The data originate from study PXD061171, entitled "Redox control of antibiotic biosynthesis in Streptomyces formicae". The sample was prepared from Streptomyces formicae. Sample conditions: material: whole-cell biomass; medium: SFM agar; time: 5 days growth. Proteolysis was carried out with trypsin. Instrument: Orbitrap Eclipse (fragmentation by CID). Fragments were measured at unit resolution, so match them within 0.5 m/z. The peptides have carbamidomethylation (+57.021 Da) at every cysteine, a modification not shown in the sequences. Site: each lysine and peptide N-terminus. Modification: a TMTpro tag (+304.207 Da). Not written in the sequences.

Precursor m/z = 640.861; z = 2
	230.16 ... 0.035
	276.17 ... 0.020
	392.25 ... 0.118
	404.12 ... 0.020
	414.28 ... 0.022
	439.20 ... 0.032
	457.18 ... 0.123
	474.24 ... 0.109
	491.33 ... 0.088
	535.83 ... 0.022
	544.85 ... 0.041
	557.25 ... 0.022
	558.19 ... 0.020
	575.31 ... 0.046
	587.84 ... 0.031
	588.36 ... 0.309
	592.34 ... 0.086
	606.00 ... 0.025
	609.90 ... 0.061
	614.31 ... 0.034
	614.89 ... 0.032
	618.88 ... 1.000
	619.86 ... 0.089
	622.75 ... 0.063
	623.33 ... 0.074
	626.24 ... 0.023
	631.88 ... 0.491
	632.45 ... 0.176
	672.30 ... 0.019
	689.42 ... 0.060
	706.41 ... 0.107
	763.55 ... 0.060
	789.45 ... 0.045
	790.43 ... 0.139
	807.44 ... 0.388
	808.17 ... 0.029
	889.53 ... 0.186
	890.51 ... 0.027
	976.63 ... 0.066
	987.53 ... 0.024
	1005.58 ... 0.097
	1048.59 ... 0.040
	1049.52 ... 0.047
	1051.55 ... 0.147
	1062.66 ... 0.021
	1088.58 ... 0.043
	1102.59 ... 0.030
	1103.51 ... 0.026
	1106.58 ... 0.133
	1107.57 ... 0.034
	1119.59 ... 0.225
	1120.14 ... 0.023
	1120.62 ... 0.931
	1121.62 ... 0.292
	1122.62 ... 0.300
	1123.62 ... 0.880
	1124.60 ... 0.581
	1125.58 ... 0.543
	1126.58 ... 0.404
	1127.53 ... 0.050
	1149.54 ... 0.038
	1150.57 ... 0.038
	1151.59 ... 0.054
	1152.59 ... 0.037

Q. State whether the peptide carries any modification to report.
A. No modification to report.

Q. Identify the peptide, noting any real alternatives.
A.
1. SVTNTPTTR (firm, 99%)

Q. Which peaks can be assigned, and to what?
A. 276.17 is y2, 474.24 is y4, 575.31 is y5, 790.43 is y7, 889.53 is y8, 392.25 is b1, 491.33 is b2, 592.34 is b3, 706.41 is b4, 807.44 is b5, 1005.58 is b7, 1106.58 is b8, 457.18 is y4-NH3, 557.25 is y5-H2O, 672.30 is y6-NH3, 789.45 is b5-H2O, 987.53 is b7-H2O, 1088.58 is b8-H2O, 631.88 is precursor-H2O^2+, 890.51 is y8 iso1, 1107.57 is b8 iso1

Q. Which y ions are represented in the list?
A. y2, y4, y5, y7 and y8.

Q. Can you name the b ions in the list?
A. b1, b2, b3, b4, b5, b7 and b8.